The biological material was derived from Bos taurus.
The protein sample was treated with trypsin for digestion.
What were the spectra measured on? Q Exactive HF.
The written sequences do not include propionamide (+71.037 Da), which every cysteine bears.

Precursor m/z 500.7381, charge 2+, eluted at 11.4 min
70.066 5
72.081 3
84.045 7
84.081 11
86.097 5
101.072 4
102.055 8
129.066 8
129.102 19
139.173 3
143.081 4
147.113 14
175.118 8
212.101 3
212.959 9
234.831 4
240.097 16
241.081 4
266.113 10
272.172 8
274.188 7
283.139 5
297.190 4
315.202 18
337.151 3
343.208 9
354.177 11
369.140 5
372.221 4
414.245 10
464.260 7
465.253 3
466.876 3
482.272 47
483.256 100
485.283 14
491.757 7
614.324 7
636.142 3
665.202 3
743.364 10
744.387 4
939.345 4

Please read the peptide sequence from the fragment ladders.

Precursor: m/z 500.7381; charge: 2+; neutral mass: 999.462 Da.

y fragments, read from the C-terminus, starting with one water and one proton (19.018):
y1 175.118: +156.100 = R
y2 272.172: +97.054 = P
y3 343.208: +71.036 = A
y4 414.245: +71.037 = A
y5 485.283: +71.038 = A
y6 614.324: +129.041 = E
y7 743.364: +129.040 = E
From the end of the y ladder to the whole peptide (MH+): 257.10 = possibly A + W, or E + Q

Partial sequence: [gap 257.10]EEAAAPR.

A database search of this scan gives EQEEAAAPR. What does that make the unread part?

EQ weighs 257.101, for the gap of 257.10.
Its calculated mass is 999.462 Da, and the precursor gives 999.462.

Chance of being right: 99%
Explained peaks:
ion	m/z
imm(P)	70.066
imm(E-H2O)	84.045
imm(Q)	101.072
a1	102.055
y1	175.118
b2-H2O	240.097
b2-NH3	241.081
y2	272.172
y3	343.208
b3-H2O	369.140
y4	414.245
y5	485.283
y6	614.324
y7	743.364